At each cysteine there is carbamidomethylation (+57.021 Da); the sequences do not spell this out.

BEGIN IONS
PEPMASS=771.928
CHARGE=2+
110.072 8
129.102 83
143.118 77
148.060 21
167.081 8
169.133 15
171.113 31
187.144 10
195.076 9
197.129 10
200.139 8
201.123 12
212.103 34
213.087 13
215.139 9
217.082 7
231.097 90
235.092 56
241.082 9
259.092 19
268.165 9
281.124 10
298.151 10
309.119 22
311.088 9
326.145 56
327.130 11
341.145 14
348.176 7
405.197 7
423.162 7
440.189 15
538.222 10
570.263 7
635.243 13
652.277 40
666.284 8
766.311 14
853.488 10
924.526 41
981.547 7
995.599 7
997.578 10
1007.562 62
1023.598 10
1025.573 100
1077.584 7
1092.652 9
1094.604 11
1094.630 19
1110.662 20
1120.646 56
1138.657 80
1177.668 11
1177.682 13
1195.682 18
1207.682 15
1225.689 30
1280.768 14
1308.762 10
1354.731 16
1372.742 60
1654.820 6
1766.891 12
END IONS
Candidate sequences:
1. AVPVKRGDTVATLSE [99%]
Mods: none
Elemental formula: C66H115N19O23
Matched intensity: 29%
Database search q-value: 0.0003
From protein: Trifunctional purine biosynthetic protein adenosine-3 (GART, P22102)
Position in protein: 960-974
Taxon: Homo sapiens
Precursor neutral mass: 1541.841 Da
Residues whose order the peaks leave open: A1-V2, V4-T9
Assignments: 143.118 = a2, 1372.742 = y13, 235.092 = y2, 924.526 = b9, 171.113 = b2, 148.060 = y1, 1094.630 = b11, 1195.682 = b12, 1354.731 = y13-18, 1280.768 = a13, 1177.668 = b12-18, 1023.598 = b10, 1308.762 = b13, 268.165 = b3, 217.082 = y2-18, 995.599 = a10, 348.176 = y3

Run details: Sample from Homo sapiens. Sample details: strain: HEK 293T cells (expression host); material: purified recombinant Sgk3 protein; extract: GluC digest. Peptides were generated by digestion with Glu-C. MS/MS acquired on Q Exactive. Fragments with a clear isotope pattern were recalculated as singly charged ions.